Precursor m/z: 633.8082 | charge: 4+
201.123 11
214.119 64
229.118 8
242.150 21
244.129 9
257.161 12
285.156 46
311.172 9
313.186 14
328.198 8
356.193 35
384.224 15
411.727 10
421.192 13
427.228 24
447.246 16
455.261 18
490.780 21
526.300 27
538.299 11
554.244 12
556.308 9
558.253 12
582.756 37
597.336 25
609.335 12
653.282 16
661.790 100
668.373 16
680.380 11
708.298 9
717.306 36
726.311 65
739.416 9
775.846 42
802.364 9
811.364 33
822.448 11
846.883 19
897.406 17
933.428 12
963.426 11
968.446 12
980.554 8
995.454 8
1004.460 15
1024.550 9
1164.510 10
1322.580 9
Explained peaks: internal VE-CO 201.12, b3 214.12, internal VE 229.12, internal AAV 242.15, internal AAT 244.13, a4 257.16, b4 285.16, internal AAAV 313.19, a5 328.20, b5 356.19, y3 421.19, b6 427.23, b7 526.30, y11++ 554.24, y4 558.25, y12++ 582.76, b8 597.34, y14-NH3++ 653.28, y14++ 661.79, b9 668.37, y15-H2O++ 717.31, y15++ 726.31, b10 739.42, y16++ 775.85, y17-H2O++ 802.36, y17++ 811.36, b11-H2O 822.45, y18++ 846.88, y19++ 897.41, y9 963.43, y21++ 968.45, y22-NH3++ 995.45, y12 1164.51, y14 1322.58
Possible identities:
* AAAAAAVAAATAAVEGTGGSGGGPHHHHQ (99%)
PTMs: none | Monoisotopic mass: 2531.2014 Da | Precursor error: +0.9 ppm | Intensity explained: 81% | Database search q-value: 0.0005 | Neutral mass: 2531.204 Da | Termini: one end was not made by the enzyme

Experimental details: The sample is from Mus musculus. Experimental condition: material: brain. Proteolytic enzyme: trypsin. Instrument for these spectra: Q Exactive.